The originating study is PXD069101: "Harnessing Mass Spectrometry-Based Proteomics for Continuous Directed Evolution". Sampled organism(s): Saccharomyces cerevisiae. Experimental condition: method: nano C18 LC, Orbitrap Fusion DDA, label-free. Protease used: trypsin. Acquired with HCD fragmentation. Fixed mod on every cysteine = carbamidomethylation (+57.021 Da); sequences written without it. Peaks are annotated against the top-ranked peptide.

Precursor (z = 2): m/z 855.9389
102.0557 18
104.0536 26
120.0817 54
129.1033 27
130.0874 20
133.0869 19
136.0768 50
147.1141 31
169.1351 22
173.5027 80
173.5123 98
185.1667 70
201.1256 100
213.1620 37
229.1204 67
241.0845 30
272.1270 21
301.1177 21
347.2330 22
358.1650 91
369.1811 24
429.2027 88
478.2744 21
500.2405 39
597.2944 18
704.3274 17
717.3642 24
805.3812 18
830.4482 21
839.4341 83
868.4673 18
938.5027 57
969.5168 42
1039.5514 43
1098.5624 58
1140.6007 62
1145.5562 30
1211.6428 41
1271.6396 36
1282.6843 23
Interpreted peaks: 147.1141 y(1) +K; 347.2330 y(3) +SL; 478.2744 y(4) +M; 868.4673 y(7) +YNL; 969.5168 y(8) +T; 1098.5624 y(9) +E; 1211.6428 y(10) +L; 1282.6843 y(11) +A; 229.1204 b(2) +DI; 358.1650 b(3) +E; 429.2027 b(4) +A; 500.2405 b(5) +A; 129.1033 y(1)-18; 130.0874 y(1)-17; 201.1256 a(2); 272.1270 internal EAA; 102.0557 imm(E); 104.0536 imm(M); 136.0768 imm(Y)
Candidate: DIEAALETYNLMSLK
Reliability: 99%
Alternative assignments: none found
Monoisotopic mass: 1709.8546 Da
Matched intensity: 48%
Bond coverage: 10 of 14
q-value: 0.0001
Measured neutral mass: 1709.863 Da